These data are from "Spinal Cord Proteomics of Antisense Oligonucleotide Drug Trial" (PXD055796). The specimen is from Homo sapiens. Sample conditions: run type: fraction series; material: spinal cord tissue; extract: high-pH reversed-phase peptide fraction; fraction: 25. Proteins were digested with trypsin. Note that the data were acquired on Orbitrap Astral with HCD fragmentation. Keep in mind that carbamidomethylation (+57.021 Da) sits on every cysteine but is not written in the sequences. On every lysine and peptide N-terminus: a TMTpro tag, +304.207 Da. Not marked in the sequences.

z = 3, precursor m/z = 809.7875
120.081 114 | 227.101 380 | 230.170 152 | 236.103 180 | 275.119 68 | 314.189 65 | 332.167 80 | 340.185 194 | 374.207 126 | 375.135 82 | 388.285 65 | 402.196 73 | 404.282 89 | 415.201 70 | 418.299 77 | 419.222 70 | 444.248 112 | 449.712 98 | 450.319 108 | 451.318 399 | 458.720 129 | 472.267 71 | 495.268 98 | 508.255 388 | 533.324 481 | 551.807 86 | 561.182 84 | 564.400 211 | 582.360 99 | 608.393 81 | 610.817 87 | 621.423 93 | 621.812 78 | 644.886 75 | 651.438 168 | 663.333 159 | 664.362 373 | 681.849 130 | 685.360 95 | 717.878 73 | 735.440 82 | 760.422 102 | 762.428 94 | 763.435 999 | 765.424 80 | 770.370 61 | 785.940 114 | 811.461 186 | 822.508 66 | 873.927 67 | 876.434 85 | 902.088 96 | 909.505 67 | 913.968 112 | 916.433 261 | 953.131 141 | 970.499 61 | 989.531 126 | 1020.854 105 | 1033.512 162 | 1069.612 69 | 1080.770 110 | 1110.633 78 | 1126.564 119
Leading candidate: IDMVPELLSSNLCSLK
Certainty: 99%
Calculated mass: 2426.3410 Da; Intensity explained: 37%; Bond coverage: 9 of 15; Organism: Homo sapiens; Neutral mass: 2426.341 Da; Residues whose order the peaks leave open: P5-E6, L7-L12
Annotated peaks: 451.318 y1, 564.400 y2, 651.438 y3, 811.461 y4, 418.299 b1, 533.324 b2, 664.362 b3, 763.435 b4, 989.531 b6, 735.440 a4, 340.185 int(PEL), 402.196 int(LSSN)